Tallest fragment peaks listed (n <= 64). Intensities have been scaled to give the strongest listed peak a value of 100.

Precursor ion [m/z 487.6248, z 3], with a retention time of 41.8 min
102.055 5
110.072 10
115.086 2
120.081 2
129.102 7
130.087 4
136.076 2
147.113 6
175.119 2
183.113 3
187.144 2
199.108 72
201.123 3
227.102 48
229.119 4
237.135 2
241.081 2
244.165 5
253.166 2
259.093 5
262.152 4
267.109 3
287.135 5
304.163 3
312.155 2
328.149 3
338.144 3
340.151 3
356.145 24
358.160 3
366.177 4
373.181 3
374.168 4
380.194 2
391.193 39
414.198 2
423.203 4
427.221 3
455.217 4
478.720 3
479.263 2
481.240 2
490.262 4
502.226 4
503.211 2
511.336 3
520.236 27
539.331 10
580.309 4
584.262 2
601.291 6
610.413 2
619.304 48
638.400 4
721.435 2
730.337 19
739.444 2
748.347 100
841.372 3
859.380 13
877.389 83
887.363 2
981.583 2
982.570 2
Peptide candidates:
* IRPTAVTLEHVPK, 0.90
Chemical formula: C66H113N19O18 | Precursor mass error: +1.0 ppm | Protein match: SUN domain-containing protein 2 (SUN2, Q9UH99) | Protein's organism: Homo sapiens | Neutral mass: 1459.853 Da | Stretches of unproven order: I1-A5, L8-E9, H10-V11
Ions assigned: 102.055 = Imm-E, 110.072 = Imm-H, 129.102 = y1-H2O, 130.087 = y1-NH3, 147.113 = y1, 175.119 = b3-H2O^2, 244.165 = y2, 253.166 = b2-NH3, 511.336 = a5, 539.331 = b5, 638.400 = b6, 721.435 = b7-H2O, 739.444 = b7, 981.583 = b9

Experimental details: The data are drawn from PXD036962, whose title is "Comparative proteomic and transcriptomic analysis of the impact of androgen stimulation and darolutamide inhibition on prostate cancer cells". Sample from Homo sapiens. Sample details: strain: VCaP; material: prostate cancer cell line. Digest: trypsin. The instrument in this experiment was Q Exactive Plus; ions were fragmented by HCD.